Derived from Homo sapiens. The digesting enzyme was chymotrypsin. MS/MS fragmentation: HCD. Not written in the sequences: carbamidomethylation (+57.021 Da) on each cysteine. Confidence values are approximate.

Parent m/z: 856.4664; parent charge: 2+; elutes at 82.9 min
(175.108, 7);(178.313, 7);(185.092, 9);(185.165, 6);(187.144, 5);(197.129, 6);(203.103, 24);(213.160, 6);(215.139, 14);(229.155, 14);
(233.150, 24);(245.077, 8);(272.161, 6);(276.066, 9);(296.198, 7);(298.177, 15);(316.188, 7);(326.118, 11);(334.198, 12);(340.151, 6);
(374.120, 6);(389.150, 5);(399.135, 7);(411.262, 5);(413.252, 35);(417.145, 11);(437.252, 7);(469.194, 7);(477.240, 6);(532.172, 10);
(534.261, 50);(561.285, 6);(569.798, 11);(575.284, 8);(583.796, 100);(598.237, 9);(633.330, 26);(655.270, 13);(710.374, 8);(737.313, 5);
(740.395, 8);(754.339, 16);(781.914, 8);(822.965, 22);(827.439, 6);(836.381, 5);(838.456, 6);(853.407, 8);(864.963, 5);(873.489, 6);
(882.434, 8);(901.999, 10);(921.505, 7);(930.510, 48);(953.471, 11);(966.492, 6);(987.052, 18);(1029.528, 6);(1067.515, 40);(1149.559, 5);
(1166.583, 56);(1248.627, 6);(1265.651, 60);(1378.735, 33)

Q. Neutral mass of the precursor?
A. That works out to 1710.918 Da: (m/z − 1.00728) × 2.

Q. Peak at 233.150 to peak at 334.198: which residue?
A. The residue matching the gap of 101.048 is threonine (T), residue mass 101.048.

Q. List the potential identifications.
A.
* KGQVPENEANVVITTL (0.99)

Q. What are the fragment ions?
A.
y2 +TL: 233.150
y3 +T: 334.198
b4: 413.252
b8: 882.434
b9 +A: 953.471
b9++: 477.240
b10 +N: 1067.515
b10++: 534.261
b11 +V: 1166.583
b11++: 583.796
b12 +V: 1265.651
b12++: 633.330
b13 +I: 1378.735
b14++ +T: 740.395
y2-H2O: 215.139
y3-H2O: 316.188
b11-NH3: 1149.559
b11-NH3++: 575.284
b12-NH3: 1248.627
b15-H2O++: 781.914
internal-TT-CO: 175.108
internal-TT-H2O: 185.092
internal-VI-CO: 185.165
internal-VP: 197.129
internal-TT: 203.103
internal-VI: 213.160
internal-PENEAN: 655.270

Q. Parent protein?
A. Cadherin-1 (CDH1, P12830), residues 381 to 396.

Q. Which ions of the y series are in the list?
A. y2 and y3.

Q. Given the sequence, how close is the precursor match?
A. Error in ppm: +1.8 (calculated m/z 856.4649).

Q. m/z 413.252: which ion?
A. m/z 413.252 is identified as b4, representing the first 4 residues (KGQV), charge 1+.